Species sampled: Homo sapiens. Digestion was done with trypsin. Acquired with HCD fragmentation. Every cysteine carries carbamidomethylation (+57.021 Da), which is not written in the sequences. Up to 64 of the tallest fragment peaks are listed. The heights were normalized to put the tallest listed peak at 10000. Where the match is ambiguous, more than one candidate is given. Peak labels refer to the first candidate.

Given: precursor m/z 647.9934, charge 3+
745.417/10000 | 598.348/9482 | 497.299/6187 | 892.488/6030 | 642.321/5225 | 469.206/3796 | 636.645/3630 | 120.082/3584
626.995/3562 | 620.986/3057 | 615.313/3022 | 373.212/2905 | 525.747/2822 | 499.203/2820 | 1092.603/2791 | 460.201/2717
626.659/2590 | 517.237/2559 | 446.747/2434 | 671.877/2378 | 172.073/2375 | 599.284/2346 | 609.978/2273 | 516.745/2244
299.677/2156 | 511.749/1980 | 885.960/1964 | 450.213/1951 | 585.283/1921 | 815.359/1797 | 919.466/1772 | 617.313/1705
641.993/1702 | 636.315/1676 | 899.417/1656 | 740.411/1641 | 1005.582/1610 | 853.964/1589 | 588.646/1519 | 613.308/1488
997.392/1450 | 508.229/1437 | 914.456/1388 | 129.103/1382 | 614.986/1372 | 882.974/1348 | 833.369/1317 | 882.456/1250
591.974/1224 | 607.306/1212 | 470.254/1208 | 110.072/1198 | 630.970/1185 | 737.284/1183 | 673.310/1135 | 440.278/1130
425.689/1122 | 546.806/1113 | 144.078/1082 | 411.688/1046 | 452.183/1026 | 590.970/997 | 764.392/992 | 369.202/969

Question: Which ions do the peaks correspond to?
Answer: 440.278 y3, 497.299 y4, 598.348 y5, 299.677 y5^2+, 745.417 y6, 373.212 y6^2+, 892.488 y7, 446.747 y7^2+, 1092.603 y9, 546.806 y9^2+, 671.877 y11^2+, 740.411 y12^2+, 885.960 y15^2+, 590.970 y15^3+, 609.978 y16^3+, 172.073 b2, 737.284 b7, 425.689 b8^2+, 469.206 b9^2+, 525.747 b10^2+, 599.284 b11^2+, 129.103 y1-18, 460.201 b9-18^2+, 516.745 b10-18^2+, 517.237 b10-17^2+, 144.078 a2, 626.659 precursor-64^3+, 641.993 precursor-18^3+, 642.321 precursor-17^3+, 110.072 Imm-H, 120.082 Imm-F, 626.995 precursor-64^3+ isotope

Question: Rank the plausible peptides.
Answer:
1. NGGSM(+15.99)HHLSLFFTGHRK (near certain)